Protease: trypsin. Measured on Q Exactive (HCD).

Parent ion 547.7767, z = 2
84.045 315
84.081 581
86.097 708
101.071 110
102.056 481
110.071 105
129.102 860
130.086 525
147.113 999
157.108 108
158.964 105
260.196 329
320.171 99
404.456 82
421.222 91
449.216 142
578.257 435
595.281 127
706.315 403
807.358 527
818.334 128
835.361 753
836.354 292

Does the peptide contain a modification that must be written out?
None to report.

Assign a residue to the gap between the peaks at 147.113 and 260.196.
The interval measures 113.083 and matches leucine or isoleucine (L/I), residue mass 113.084.

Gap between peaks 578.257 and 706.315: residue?
Delta = 128.058; match: glutamine (Q) (residue mass 128.059).

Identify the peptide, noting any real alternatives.
RYEEQELK
Posterior probability: 99%
Alternatives: n/a

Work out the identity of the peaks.
- 84.045: immonium E-H2O
- 84.081: immonium K-NH3
- 86.097: immonium L/I
- 101.071: immonium Q
- 102.056: immonium E
- 129.102: y1-H2O
- 130.086: y1-NH3
- 147.113: y1
- 260.196: y2
- 320.171: b2
- 421.222: a3
- 449.216: b3
- 578.257: b4
- 706.315: b5
- 807.358: a6
- 818.334: b6-NH3
- 835.361: b6

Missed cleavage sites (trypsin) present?
1, namely after R1.

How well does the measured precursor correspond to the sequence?
The expected m/z is 547.7775, making the error -1.4 ppm.

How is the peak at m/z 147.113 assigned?
That peak, m/z 147.113, is y1: the last residue (K), charge 1+.

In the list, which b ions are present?
b2, b3, b4, b5 and b6.